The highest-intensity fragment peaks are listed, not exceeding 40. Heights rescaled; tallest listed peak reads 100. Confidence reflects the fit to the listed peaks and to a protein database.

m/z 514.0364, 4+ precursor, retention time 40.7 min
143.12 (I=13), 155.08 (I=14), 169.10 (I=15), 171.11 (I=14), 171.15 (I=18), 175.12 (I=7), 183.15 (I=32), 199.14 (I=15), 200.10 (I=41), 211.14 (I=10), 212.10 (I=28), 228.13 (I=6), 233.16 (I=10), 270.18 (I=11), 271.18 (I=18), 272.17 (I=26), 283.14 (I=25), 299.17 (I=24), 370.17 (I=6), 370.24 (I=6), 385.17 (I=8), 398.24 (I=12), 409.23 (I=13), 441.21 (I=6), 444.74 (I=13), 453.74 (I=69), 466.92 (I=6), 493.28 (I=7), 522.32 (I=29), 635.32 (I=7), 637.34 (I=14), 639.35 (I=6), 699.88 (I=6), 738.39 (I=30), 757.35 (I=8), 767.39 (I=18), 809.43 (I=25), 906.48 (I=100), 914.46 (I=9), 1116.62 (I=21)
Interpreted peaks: y1 +R = 175.12, y2 +P = 272.17, y3 +H = 409.23, y4 +L = 522.32, y5 +D = 637.34, y6 +T = 738.39, y7 +A = 809.43, y8 +P = 906.48, y8^2 = 453.74, y10 +PI = 1116.62, y13^2 +PNA = 699.88, y13^3 = 466.92, b3 +GAA = 200.10, b4 +V = 299.17, b5 +V = 398.24, y8-H2O^2 = 444.74, a4 = 271.18, a5 = 370.24, AV-CO internal = 143.12, AP internal = 169.10, AV internal = 171.11, VV-CO internal = 171.15, PI-CO internal = 183.15, VV internal = 199.14, PI internal = 211.14, PN internal = 212.10, AVV internal = 270.18, PNA internal = 283.14, PATD internal = 385.17, PNAPI internal = 493.28, PATDLH internal = 635.32
Possible sequences:
1. GAAVVVASPNAPIPATDLHPR | 99%
Elemental formula: C91H149N27O27; Share of listed intensity explained: 89%; Bonds covered: 13 of 20; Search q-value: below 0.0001; Observed mass: 2052.116 Da; Order not fixed by the main ion series: G1-A3, V6-S8, P9-A11, P12-I13

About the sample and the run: Proteolysis was carried out with trypsin. Fragmentation mode: HCD.